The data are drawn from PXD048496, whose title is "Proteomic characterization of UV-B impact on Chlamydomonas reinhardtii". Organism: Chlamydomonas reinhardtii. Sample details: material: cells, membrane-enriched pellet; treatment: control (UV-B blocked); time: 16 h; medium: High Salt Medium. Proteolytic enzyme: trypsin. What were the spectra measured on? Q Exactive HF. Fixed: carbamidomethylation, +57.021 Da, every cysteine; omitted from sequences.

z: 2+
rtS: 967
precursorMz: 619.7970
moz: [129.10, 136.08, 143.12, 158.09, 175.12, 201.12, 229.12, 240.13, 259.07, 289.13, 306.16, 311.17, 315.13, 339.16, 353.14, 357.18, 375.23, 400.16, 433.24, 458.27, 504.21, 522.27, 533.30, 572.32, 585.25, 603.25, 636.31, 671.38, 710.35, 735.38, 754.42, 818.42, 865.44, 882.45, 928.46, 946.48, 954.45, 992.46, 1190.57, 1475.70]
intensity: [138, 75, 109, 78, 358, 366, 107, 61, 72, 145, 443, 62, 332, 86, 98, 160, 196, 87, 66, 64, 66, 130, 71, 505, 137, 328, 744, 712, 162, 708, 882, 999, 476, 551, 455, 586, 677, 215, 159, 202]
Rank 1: DLQM[Oxidation]VNM[Oxidation]SLR
Confidence in the match: confident
Elemental formula: C49H87N15O18S2
Mass error: -0.0 ppm
Bonds covered: 7 of 9
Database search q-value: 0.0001
Protein: Prohibitin (CHLRE_12g519350v5, A8J633)
Residues: 92-101
Taxon: Chlamydomonas reinhardtii
Matched peaks:
175.12 y1
375.23 y3
522.27 y4
636.31 y5
735.38 y6
229.12 b2
357.18 b3
504.21 b4
158.09 y1-NH3
458.27 y4-CH4SO
572.32 y5-CH4SO
671.38 y6-CH4SO
818.42 y7-CH4SO
946.48 y8-CH4SO
992.46 y8-H2O
339.16 b3-H2O
201.12 a2